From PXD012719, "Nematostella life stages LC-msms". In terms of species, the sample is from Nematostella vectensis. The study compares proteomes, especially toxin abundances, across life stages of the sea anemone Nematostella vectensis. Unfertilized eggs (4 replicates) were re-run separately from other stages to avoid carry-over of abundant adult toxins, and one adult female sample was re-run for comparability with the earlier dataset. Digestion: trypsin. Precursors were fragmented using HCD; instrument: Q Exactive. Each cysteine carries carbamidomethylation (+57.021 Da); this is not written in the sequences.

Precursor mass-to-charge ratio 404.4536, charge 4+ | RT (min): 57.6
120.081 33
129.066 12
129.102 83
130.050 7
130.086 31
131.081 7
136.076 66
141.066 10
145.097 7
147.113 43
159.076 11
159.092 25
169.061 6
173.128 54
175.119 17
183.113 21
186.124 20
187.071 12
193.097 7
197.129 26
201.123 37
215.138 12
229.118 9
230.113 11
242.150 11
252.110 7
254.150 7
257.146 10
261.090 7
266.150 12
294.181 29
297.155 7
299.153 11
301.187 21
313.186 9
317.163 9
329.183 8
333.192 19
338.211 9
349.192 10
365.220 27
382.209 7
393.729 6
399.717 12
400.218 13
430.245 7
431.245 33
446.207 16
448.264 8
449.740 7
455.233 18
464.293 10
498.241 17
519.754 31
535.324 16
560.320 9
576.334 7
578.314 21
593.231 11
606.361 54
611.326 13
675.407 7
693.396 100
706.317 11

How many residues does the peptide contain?
Its length is 13 residues.

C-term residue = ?
Lysine [K].

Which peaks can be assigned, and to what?
y1-H2O+ = 129.10; y1-NH3+ = 130.09; y1+ = 147.11; imm(W) = 159.09; b2+ = 186.12; b3-H2O+ = 299.15; b3+ = 317.16; y2+ = 333.19; y5++ = 349.19; y6++ = 399.72; b4+ = 446.21; y7-H2O++ = 455.23; y8-H2O++ = 519.75; y4+ = 560.32

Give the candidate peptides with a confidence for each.
GKMELEETHNIWK
Assignment confidence: 0.99
Runners-up: none close
Probably co-isolated: ISAAVAFK/2 at m/z 403.74, with b2+ = 201.12; y2+ = 294.18; y3+ = 365.22; y5+ = 535.32; y6+ = 606.36; y7+ = 693.40